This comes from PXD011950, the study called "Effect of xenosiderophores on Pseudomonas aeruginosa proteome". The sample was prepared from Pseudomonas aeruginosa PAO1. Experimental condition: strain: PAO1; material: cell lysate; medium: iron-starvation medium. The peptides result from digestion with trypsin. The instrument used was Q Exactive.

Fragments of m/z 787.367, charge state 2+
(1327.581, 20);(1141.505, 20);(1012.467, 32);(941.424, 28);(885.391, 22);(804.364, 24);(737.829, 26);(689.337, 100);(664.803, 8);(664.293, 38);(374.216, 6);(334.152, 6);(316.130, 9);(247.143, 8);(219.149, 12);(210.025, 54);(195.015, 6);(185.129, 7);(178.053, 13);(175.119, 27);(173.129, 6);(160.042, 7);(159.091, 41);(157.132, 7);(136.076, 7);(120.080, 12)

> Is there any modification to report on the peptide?
No reportable modification.

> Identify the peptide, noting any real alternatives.
#1 VFWEAHDPTQGMR (confidence 0.99)

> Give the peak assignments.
[(175.119, "y1+"), (689.337, "y6+"), (804.364, "y7+"), (941.424, "y8+"), (1012.467, "y9+"), (1141.505, "y10+"), (1327.581, "y11+"), (664.293, "y11++"), (737.829, "y12++"), (247.143, "b2+"), (885.391, "b7+"), (219.149, "a2+"), (316.130, "int. WE"), (334.152, "int. FW"), (120.080, "immonium F"), (159.091, "immonium W")]

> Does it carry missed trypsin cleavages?
Zero.